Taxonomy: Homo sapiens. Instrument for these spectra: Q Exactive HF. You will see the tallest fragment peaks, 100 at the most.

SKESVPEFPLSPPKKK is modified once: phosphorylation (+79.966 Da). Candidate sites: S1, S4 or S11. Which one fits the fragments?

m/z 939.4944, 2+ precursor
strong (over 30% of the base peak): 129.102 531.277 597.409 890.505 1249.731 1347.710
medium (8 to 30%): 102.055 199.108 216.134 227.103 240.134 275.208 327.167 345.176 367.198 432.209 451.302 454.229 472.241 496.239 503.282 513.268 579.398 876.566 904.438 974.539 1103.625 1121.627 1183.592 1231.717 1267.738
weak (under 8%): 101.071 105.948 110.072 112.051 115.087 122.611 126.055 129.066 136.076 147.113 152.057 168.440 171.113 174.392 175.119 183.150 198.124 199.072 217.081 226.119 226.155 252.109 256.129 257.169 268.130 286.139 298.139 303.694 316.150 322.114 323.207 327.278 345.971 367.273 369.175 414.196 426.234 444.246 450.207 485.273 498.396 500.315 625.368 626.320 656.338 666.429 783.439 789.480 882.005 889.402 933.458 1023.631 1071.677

Agreement with b5 at 531.277, y8 at 974.539 and y11 at 1347.710 is found for S11 but not for S4. b2 at 216.134, b5 at 531.277 and y11 at 1347.710 will fit S11 but will not fit S1. Modified at S11: SKESVPEFPLS[Phospho]PPKKK.

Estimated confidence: 0.99
Annotation: 102.055 [imm(E)]; 129.102 [y1-H2O]; 147.113 [y1]; 198.124 [b2-H2O]; 199.072 [internal ES-H2O]; 199.108 [b2-NH3]; 216.134 [b2]; 217.081 [internal ES]; 226.155 [internal PK]; 227.103 [internal PE]; 275.208 [y2]; 298.139 [internal ESV-H2O]; 316.150 [internal ESV]; 323.207 [internal PPK]; 327.167 [b3-H2O]; 345.176 [b3]; 414.196 [b4-H2O]; 432.209 [b4]; 444.246 [internal KESV]; 451.302 [internal PPKK]; 503.282 [a5]; 513.268 [b5-H2O]; 531.277 [b5]; 597.409 [y5]; 625.368 [y11-H3PO4^2]; 666.429 [y6-H3PO4]; 876.566 [y8-H3PO4]; 890.505 [precursor-H3PO4^2]; 904.438 [b8]; 974.539 [y8]; 1023.631 [y9-H3PO4]; 1183.592 [b11-H3PO4]; 1249.731 [y11-H3PO4]; 1347.710 [y11]